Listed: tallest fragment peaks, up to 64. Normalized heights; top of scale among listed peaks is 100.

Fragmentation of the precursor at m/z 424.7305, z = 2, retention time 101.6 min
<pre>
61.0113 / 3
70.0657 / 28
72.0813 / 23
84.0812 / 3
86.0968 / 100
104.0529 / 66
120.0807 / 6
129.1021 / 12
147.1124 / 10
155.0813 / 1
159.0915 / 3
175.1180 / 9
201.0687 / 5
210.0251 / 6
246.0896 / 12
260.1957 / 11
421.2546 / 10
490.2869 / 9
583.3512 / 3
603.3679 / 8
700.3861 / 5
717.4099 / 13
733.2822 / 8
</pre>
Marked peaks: y1 at 147.11, y2 at 260.20, y4 at 490.29, y5 at 603.37, y6 at 717.41, b2 at 246.09, y1-H2O at 129.10, y6-NH3 at 700.39, K-NH3 immonium at 84.08, L/I immonium at 86.10, M immonium at 104.05
Peptide candidates:
1. MNLTELK	0.99
Matched intensity: 71%
Protein's organism: Pseudomonas putida
Precursor neutral mass: 847.446 Da
Residues the ladder does not order: T4-E5

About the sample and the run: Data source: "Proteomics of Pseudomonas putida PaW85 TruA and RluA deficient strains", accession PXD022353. Origin (species): Pseudomonas putida KT2440. The sample: strain: PaW85 (KT2440 isogenic); material: whole cells; genotype: truA deletion; medium: M9 glucose + casamino acids; time: mid-log phase. The digest was prepared with trypsin. The mass spectrometer used for acquisition was LTQ Orbitrap XL.